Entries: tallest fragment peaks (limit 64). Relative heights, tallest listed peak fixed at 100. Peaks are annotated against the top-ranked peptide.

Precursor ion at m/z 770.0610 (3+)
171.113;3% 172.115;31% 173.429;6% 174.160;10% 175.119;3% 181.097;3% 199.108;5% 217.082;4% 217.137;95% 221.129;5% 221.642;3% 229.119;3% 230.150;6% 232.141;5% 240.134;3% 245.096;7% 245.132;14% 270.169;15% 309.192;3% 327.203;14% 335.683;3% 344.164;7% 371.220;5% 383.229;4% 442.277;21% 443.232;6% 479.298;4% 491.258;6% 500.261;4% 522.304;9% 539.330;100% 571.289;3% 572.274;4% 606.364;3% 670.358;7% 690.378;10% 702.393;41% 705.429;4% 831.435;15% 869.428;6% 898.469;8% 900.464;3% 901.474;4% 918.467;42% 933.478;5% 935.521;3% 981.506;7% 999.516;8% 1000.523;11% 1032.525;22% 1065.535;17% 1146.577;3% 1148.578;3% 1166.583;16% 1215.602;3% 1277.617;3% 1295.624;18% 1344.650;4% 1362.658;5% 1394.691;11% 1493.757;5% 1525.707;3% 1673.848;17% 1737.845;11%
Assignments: 175.119 y_1+ +R, 232.141 y_2+ +G, 442.277 y_4+ +PL, 221.642 y_4++, 539.330 y_5+ +P, 270.169 y_5++, 702.393 y_6+ +Y, 831.435 y_7+ +Q(deam), 918.467 y_8+ +S, 1065.535 y_9+ +F, 1166.583 y_10+ +T, 1295.624 y_11+ +E, 1394.691 y_12+ +V, 1493.757 y_13+ +V, 1737.845 y_15+ +PM(ox), 869.428 y_15++, 933.478 y_16++ +K, 1032.525 y_18++ +PT, 245.132 b_2+ +MI, 443.232 b_4+ +PT, 522.304 y_5-NH3+, 900.464 y_8-H2O+, 1148.578 y_10-H2O+, 1277.617 y_11-H2O+, 1673.848 y_15-CH4SO+, 901.474 y_16-CH4SO++, 1000.523 y_18-CH4SO++, 217.137 a_2+, 171.113 internal LG, 181.097 internal PT-H2O, 199.108 internal PT, 217.082 internal SQ(deam), 229.119 internal VE, 230.150 internal TK, 245.096 internal PM(ox), 309.192 internal PTK-H2O, 327.203 internal PTK, 344.164 internal PM(ox)V, 571.289 internal PTKPM(ox), 572.274 internal PM(ox)VVE, 670.358 internal PTKPM(ox)V
Leading candidate: MIPTKPM(ox)VVETFSQ(deam)YPPLGR
P(correct): 0.75
Other contenders: MIPTKP(ox)MVVETFSQ(deam)YPPLGR, 0.20
Precursor neutral mass: 2307.161 Da

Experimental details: Proteins were proteolysed with trypsin. Acquired on Orbitrap Fusion with HCD.